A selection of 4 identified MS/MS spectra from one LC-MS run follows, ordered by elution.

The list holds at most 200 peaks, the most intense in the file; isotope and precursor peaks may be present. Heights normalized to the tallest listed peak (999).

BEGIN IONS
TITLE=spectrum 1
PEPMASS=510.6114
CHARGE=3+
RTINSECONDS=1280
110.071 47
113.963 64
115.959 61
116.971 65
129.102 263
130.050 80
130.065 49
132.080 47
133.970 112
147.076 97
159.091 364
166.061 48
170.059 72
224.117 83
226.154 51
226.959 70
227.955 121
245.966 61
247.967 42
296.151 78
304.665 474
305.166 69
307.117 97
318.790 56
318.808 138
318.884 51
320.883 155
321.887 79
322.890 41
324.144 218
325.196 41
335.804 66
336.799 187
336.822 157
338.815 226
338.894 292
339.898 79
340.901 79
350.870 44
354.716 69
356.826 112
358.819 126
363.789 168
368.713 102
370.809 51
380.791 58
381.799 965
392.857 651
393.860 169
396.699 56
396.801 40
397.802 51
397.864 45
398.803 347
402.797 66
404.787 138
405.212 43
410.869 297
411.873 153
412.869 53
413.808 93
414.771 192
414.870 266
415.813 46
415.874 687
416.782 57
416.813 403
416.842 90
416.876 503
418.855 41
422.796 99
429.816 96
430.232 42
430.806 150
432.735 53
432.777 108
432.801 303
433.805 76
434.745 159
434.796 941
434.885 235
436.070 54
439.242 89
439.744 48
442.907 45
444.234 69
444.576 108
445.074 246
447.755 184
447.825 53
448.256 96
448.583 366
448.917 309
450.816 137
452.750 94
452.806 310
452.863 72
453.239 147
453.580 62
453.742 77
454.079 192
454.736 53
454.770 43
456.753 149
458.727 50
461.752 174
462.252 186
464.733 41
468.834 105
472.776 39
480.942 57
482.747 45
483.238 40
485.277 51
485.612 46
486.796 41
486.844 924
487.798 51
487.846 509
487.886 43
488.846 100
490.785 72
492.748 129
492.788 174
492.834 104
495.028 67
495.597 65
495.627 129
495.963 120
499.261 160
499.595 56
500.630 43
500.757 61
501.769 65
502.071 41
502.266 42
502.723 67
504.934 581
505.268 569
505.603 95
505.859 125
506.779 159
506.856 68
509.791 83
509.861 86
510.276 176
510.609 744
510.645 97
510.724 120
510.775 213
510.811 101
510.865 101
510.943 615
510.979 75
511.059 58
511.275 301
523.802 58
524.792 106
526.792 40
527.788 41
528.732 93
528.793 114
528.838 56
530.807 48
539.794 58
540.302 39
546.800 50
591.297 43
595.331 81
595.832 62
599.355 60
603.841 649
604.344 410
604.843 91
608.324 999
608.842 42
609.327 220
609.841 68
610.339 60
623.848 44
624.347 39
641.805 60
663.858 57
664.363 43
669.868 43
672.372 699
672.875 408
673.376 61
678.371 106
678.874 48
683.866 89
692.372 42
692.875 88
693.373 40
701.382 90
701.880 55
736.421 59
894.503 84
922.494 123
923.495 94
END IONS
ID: WHKRGGSLPARHQ (0.90)
Cleavages seen: 7 of 12; Precursor neutral mass: 1528.812 Da
Fragment assignments: y1 +Q at 147.076, y5 at 608.324, y5++ at 304.665, y10++ at 539.794, y11++ +K at 603.841, y12++ +H at 672.372, y12+++ at 448.583, b2 +WH at 324.144, b7++ at 405.212, b8 +L at 922.494, b8++ at 461.752, b11++ +PAR at 623.848, b12++ +H at 692.372, y1-NH3 at 130.050, y5-NH3 at 591.297, y11-NH3++ at 595.331, y12-NH3++ at 663.858, b7-NH3++ at 396.699, b8-H2O++ at 452.750, b8-NH3++ at 453.239, b9-NH3++ at 501.769, b12-NH3++ at 683.866, a2 at 296.151, a8 at 894.503, p-NH3+++ at 504.934, p+++ at 510.609, int(PAR) at 325.196, int(PARH) at 462.252, imm. H at 110.071, imm. W at 159.091, y5++ M+1 at 305.166, y12+++ M+1 at 448.917, b8-NH3++ M+1 at 453.742, b9-NH3++ M+1 at 502.266, p-NH3+++ M+1 at 505.268, p-NH3+++ M+2 at 505.603, y11-NH3++ M+1 at 595.832, y11++ M+1 at 604.344, y11++ M+2 at 604.843, y5 M+1 at 609.327, b11++ M+1 at 624.347, y12-NH3++ M+1 at 664.363, y12++ M+1 at 672.875, y12++ M+2 at 673.376, b8 M+1 at 923.495

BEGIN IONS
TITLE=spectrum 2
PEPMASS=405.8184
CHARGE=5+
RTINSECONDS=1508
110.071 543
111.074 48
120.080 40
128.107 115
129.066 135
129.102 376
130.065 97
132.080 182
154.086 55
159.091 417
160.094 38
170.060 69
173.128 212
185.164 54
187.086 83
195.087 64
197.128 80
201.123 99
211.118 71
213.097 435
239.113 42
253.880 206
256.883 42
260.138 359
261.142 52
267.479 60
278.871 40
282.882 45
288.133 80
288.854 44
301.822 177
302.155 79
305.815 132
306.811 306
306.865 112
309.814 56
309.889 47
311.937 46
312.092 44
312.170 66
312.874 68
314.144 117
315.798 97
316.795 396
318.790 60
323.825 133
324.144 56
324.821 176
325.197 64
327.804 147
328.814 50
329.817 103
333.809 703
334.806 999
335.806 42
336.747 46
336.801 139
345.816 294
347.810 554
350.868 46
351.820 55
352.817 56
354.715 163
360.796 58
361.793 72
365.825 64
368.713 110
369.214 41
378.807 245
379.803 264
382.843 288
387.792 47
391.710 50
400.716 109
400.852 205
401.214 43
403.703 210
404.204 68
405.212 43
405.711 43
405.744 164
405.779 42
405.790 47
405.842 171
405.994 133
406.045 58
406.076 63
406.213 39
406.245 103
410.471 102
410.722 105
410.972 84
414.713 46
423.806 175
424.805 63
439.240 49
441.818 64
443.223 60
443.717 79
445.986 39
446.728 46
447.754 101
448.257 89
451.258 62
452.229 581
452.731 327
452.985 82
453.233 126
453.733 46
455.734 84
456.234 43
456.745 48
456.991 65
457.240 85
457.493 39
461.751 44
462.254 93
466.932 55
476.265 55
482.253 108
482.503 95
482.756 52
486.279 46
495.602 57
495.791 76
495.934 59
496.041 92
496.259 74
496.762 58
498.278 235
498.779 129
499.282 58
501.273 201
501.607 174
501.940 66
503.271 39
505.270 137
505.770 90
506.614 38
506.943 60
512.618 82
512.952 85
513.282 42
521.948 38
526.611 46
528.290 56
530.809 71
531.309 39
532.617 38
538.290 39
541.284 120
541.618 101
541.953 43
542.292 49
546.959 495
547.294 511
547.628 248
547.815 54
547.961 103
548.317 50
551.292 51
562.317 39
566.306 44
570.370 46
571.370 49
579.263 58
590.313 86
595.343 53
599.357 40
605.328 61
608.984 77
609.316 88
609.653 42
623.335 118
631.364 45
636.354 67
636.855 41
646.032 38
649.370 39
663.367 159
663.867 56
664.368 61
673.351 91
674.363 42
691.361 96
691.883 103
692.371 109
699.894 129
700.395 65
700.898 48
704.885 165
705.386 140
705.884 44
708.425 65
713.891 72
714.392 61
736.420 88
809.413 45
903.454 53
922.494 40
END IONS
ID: VTWHKRGGSLPARHQTHG (0.99)
Cleavages seen: 10 of 17; Precursor neutral mass: 2024.056 Da
Fragment assignments: y2 +HG at 213.097, y3 +T at 314.144, y5 +HQ at 579.263, y7++ +AR at 403.703, y8 +P at 903.454, y8++ at 452.229, y8+++ at 301.822, y14+++ at 501.273, y15+++ +H at 546.959, y16+++ +W at 608.984, b2 +VT at 201.123, b8 at 922.494, b8++ at 461.751, b9++ +S at 505.270, y2-H2O at 195.087, y8-H2O++ at 443.223, y8-NH3++ at 443.717, b9-H2O++ at 496.259, a2 at 173.128, int(PAR) at 325.197, int(SLPA) at 369.214, int(PARH) at 462.254, int(PARHQ) at 590.313, int(PARHQT) at 691.361, imm. H at 110.071, imm. W at 159.091, imm. H M+1 at 111.074, imm. W M+1 at 160.094, y8+++ M+1 at 302.155, y7++ M+1 at 404.204, y8++ M+1 at 452.731, y8++ M+2 at 453.233, y8++ M+3 at 453.733, b9-H2O++ M+1 at 496.762, y14+++ M+1 at 501.607, y14+++ M+2 at 501.940, b9++ M+1 at 505.770, y15+++ M+1 at 547.294, y15+++ M+2 at 547.628, y15+++ M+3 at 547.961, y16+++ M+1 at 609.316, y16+++ M+2 at 609.653

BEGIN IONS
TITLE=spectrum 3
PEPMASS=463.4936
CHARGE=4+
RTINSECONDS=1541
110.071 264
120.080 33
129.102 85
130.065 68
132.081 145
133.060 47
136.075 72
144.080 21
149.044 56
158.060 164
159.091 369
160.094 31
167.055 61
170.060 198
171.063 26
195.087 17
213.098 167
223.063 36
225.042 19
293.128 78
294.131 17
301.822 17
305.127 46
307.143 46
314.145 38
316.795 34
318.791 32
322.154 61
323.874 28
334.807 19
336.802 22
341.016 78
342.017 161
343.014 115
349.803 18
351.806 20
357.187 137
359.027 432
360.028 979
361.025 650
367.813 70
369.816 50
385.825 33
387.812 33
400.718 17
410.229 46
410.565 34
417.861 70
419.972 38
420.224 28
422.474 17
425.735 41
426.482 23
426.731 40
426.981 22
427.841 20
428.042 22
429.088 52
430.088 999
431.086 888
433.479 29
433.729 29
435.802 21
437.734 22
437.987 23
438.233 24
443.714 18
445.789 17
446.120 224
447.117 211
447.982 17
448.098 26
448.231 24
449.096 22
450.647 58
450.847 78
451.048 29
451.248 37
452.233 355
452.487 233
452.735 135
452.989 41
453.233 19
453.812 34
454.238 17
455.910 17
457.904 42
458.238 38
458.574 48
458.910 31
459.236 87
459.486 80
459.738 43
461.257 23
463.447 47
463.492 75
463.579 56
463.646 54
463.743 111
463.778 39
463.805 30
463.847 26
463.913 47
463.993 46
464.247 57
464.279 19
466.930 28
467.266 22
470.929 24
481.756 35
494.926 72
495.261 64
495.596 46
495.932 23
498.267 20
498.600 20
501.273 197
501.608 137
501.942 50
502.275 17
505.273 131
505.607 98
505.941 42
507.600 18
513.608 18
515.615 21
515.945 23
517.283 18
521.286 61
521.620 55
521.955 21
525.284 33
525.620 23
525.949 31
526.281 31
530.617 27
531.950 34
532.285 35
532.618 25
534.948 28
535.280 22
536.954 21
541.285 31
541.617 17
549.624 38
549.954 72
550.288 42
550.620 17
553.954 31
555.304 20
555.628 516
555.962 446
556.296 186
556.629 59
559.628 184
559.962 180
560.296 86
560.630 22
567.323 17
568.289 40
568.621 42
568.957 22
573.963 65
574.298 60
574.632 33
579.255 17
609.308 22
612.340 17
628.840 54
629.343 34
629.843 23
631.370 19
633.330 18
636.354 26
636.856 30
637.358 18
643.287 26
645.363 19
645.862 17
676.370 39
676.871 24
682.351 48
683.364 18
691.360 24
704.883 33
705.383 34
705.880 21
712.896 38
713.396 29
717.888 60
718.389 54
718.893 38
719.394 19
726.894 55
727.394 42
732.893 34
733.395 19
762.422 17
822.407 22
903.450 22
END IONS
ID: WYKRGGSLPARHQTHG (0.99)
Cleavages seen: 10 of 15; Precursor neutral mass: 1849.945 Da
Fragment assignments: y2 +HG at 213.098, y3 +T at 314.145, y5 +HQ at 579.255, y8 +PAR at 903.450, y8++ at 452.233, y8+++ at 301.822, y12++ at 609.308, y13+++ +R at 458.574, y14+++ +K at 501.273, y15+++ +Y at 555.628, b5 at 691.360, b11++ at 636.856, b12++ +H at 705.383, y2-H2O at 195.087, y8-NH3++ at 443.714, a2 at 322.154, p-NH3++++ at 459.236, p++++ at 463.492, imm. H at 110.071, imm. Y at 136.075, imm. W at 159.091, imm. W M+1 at 160.094, y8++ M+1 at 452.735, y8++ M+2 at 453.233, y13+++ M+1 at 458.910, p-NH3++++ M+1 at 459.486, p-NH3++++ M+2 at 459.738, p++++ M+1 at 463.743, y14+++ M+1 at 501.608, y14+++ M+2 at 501.942, y14+++ M+3 at 502.275, y15+++ M+1 at 555.962, y15+++ M+2 at 556.296, y15+++ M+3 at 556.629, b11++ M+1 at 637.358, b12++ M+1 at 705.880

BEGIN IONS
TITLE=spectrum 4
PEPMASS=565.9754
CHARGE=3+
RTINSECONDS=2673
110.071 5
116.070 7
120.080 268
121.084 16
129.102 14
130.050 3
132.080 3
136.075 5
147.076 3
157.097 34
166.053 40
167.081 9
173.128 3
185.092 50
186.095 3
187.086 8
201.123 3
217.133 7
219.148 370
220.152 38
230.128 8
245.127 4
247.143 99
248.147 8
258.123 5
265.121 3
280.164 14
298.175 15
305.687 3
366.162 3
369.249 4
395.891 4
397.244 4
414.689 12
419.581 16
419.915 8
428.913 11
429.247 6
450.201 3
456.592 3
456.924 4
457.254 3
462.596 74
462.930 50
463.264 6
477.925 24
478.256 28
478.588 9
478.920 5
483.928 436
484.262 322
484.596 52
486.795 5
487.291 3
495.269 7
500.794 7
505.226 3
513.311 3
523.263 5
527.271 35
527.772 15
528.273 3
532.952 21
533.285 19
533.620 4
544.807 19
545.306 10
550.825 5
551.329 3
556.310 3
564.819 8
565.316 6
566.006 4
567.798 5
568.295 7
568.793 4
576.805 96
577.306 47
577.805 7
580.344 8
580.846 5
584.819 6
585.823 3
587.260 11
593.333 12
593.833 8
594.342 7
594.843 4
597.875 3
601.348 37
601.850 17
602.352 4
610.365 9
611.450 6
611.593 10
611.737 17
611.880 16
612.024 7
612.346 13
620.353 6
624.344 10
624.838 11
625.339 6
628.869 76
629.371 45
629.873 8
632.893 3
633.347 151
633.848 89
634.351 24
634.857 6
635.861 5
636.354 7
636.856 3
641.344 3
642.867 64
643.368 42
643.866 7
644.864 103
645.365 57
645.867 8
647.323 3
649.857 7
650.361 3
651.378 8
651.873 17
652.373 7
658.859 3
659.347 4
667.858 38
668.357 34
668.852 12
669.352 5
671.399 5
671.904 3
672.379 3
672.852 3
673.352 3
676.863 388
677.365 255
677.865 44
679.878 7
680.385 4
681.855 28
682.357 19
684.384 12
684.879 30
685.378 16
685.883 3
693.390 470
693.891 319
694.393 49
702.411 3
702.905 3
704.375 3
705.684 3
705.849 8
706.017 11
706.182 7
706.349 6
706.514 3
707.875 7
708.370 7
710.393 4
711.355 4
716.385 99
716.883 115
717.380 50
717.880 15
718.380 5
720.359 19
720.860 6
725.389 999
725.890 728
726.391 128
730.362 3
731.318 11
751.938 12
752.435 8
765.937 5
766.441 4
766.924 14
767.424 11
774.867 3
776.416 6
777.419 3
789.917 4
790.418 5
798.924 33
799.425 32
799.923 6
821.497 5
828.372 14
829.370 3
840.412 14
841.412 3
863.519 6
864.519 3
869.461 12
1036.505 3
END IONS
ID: VFPSIVGRPRHQGVM[+15.9949] (0.99)
Cleavages seen: 11 of 14; Precursor neutral mass: 1694.904 Da
Fragment assignments: y1 +M[+15.9949] at 166.053, y2 +V at 265.121, y4 +QG at 450.201, y5 +H at 587.260, y7 +PR at 840.412, y9++ +GR at 527.271, y10++ +V at 576.805, y11++ +I at 633.347, y12++ +S at 676.863, y13++ +P at 725.389, y13+++ at 483.928, y14++ +F at 798.924, y14+++ at 532.952, b2 +VF at 247.143, b14++ at 765.937, y2-CH4SO at 201.123, y5-CH4SO at 523.263, y7-CH4SO at 776.416, y9-NH3 at 1036.505, y9-CH4SO++ at 495.269, y10-CH4SO++ at 544.807, y10-NH3++ at 568.295, y11-CH4SO++ at 601.348, y11-NH3++ at 624.838, y12-CH4SO++ at 644.864, y12-H2O++ at 667.858, y13-CH4SO++ at 693.390, y13-H2O++ at 716.385, y13-NH3++ at 716.883, y14-CH4SO++ at 766.924, y14-H2O++ at 789.917, y14-NH3++ at 790.418, a2 at 219.148, int(VG-CO) at 129.102, int(VG) at 157.097, int(PS-H2O) at 167.081, int(PS) at 185.092, int(FP-CO) at 217.133, int(FP) at 245.127, int(PSI-H2O) at 280.164, int(PSI) at 298.175, int(PSIV) at 397.244, int(PSIVGR) at 610.365, imm. H at 110.071, imm. F at 120.080, imm. F M+1 at 121.084, int(PS) M+1 at 186.095, a2 M+1 at 220.152, b2 M+1 at 248.147, y13+++ M+1 at 484.262, y13+++ M+2 at 484.596, y9++ M+1 at 527.772, y9++ M+2 at 528.273, y14+++ M+1 at 533.285, y14+++ M+2 at 533.620, y10-CH4SO++ M+1 at 545.306, y10-NH3++ M+1 at 568.793, y10++ M+1 at 577.306, y10++ M+2 at 577.805, y11-CH4SO++ M+1 at 601.850, y11-CH4SO++ M+2 at 602.352, y11-NH3++ M+1 at 625.339, y11++ M+1 at 633.848, y11++ M+2 at 634.351, y11++ M+3 at 634.857, y12-CH4SO++ M+1 at 645.365, y12-CH4SO++ M+2 at 645.867, y12-H2O++ M+1 at 668.357, y12-H2O++ M+2 at 668.852, y12-H2O++ M+3 at 669.352, y12++ M+1 at 677.365, y12++ M+2 at 677.865, y13-CH4SO++ M+1 at 693.891, y13-CH4SO++ M+2 at 694.393, y13-NH3++ M+1 at 717.380, y13-NH3++ M+2 at 717.880, y13-NH3++ M+3 at 718.380, y13++ M+1 at 725.890, y13++ M+2 at 726.391, b14++ M+1 at 766.441, y14-CH4SO++ M+1 at 767.424, y7-CH4SO M+1 at 777.419, y14++ M+1 at 799.425, y14++ M+2 at 799.923, y7 M+1 at 841.412

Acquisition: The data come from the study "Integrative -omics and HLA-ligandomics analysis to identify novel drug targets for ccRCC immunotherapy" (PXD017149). Biological source: Homo sapiens. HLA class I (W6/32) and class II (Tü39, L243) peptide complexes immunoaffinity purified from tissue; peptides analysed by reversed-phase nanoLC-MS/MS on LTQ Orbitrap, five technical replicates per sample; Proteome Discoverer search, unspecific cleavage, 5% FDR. Conditions of this sample: material: tumor tissue; clinical group: clear cell renal cell carcinoma; extract: HLA class II peptides (Tü39 and L243 immunoprecipitation). Sample preparation did not include digestion with a protease. MS/MS on LTQ Orbitrap, fragmentation by HCD.